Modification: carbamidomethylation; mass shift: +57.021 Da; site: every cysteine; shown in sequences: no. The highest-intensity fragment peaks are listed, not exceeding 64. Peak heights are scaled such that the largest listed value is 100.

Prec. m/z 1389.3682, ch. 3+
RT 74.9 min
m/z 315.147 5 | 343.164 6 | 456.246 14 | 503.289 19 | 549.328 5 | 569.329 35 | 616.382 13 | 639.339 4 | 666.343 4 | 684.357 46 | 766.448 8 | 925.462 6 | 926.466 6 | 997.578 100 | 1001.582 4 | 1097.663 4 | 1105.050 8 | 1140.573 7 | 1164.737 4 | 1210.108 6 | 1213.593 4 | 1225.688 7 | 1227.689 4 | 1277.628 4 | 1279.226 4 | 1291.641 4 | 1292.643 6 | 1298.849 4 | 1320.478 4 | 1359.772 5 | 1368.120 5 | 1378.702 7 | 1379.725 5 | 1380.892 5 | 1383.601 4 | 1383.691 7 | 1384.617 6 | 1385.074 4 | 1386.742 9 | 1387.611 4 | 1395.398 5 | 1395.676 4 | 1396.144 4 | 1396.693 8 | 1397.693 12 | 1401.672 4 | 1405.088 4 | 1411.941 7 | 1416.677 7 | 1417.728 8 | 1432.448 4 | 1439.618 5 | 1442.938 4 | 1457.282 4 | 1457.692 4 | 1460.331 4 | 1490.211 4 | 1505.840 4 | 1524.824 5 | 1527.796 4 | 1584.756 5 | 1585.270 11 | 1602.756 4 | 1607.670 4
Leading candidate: IDNLIDPGSPFLELSQFAGYQLYDNEEVPGGGIITGIGR picked at isotope +1
Est. probability: 0.85
Mods: none | Molecular formula: C188H286N46O61 | Calculated mass: 4164.0692 Da | Explained intensity: 49% | Protein: Methylcrotonoyl-CoA carboxylase beta chain, mitochondrial (MCCC2, Q9HCC0) | Species: Homo sapiens | Precursor neutral mass: 4165.083 Da (M+1 peak)
What each peak is:
ion	m/z
b3	343.164
b4	456.246
y5	503.289
b5	569.329
y6	616.382
b6-H2O	666.343
b6	684.357
b9	925.462
b9 iso1	926.466
y11	997.578
y23^2	1213.593
y13	1225.688
y24^2	1277.628

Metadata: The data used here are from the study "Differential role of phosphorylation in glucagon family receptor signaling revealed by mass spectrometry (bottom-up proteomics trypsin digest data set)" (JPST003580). Origin (species): Homo sapiens. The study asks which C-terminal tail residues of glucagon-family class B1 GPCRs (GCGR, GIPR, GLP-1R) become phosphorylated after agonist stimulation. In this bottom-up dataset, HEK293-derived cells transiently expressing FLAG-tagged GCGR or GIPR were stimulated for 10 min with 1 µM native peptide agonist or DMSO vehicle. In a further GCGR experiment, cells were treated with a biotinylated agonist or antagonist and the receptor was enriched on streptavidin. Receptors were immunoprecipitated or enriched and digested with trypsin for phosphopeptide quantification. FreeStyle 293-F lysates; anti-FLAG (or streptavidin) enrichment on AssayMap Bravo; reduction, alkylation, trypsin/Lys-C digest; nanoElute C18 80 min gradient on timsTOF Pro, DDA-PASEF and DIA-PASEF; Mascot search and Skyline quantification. Conditions of this sample: strain: FreeStyle 293-F; material: cells; treatment: vehicle (DMSO); time: 10 min. enzyme=trypsin.